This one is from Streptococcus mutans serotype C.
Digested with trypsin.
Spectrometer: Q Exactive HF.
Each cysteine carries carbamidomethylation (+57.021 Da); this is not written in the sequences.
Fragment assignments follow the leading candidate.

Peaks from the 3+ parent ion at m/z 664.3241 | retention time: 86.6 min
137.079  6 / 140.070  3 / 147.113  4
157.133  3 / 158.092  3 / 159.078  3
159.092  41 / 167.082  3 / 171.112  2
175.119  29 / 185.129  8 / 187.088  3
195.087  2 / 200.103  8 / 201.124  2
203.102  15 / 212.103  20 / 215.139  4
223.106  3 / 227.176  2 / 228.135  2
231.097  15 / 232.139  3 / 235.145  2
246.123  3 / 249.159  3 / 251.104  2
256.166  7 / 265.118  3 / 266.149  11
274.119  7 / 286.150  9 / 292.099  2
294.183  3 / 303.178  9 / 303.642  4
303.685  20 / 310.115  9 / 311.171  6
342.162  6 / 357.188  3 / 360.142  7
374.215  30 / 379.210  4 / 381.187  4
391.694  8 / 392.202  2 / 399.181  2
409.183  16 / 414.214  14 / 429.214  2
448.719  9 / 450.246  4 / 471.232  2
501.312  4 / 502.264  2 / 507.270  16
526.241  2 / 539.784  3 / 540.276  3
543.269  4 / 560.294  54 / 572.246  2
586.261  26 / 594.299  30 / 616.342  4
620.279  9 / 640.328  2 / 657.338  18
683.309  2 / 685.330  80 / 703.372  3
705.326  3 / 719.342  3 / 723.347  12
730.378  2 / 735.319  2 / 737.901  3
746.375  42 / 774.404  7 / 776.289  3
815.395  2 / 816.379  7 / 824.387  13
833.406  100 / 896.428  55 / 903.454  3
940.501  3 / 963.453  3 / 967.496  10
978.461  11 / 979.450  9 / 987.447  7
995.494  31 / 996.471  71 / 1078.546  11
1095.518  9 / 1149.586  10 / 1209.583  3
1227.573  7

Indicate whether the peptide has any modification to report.
None to report.

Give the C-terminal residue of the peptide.
R (arginine).

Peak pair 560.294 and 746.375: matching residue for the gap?
The match is tryptophan (W): gap 186.081, residue mass 186.079.

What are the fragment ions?
175.119  y1
303.178  y2
374.215  y3
560.294  y4
746.375  y5
833.406  y6
996.471  y7
1209.583  y9
414.214  b3
471.232  b4
586.261  b5
685.330  b6
391.694  b7++
896.428  b8
448.719  b8++
995.494  b9
158.092  y1-NH3
286.150  y2-NH3
357.188  y3-NH3
543.269  y4-NH3
815.395  y6-H2O
816.379  y6-NH3
979.450  y7-NH3
978.461  b9-NH3
1227.573  b11-H2O
249.159  a2
657.338  a6
967.496  a9
195.087  internal HG
200.103  internal AQ
212.103  internal PN
223.106  internal YS-CO
246.123  internal SW-CO
251.104  internal YS
274.119  internal SW
310.115  internal HGD
311.171  internal VPN
409.183  internal HGDV
159.092  Imm-W

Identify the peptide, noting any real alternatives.
- YIHGDVPNVYSWWAQR: near certain

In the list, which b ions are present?
b3, b4, b5, b6, b7, b8 and b9.

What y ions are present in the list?
y1, y2, y3, y4, y5, y6, y7 and y9.

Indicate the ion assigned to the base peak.
You are looking at y6 at m/z 833.406, which corresponds to the last 6 residues (SWWAQR), charge 1+.